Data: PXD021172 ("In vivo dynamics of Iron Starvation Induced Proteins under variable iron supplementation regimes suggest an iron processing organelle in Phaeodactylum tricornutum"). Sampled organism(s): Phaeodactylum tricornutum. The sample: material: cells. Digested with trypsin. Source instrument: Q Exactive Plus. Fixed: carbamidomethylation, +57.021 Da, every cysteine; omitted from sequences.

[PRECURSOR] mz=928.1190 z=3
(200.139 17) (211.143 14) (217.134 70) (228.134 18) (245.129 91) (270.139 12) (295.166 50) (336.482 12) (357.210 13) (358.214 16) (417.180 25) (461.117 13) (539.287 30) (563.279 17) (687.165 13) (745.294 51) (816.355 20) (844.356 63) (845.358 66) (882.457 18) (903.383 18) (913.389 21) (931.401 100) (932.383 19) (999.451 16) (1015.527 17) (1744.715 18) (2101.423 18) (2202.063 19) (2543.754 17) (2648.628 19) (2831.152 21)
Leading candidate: HDSQNYVSPGFDGLDNLITGLPFLY (toss-up, 60%)
Neutral mass: 2781.335 Da
Assigned peaks: 931.401 (b8); 845.358 (b7 isotope); 844.356 (b7); 745.294 (b6); 295.166 (y2); 539.287 (y4); 417.180 (int(PGFD)); 913.389 (b8-H2O); 358.214 (int(LPF))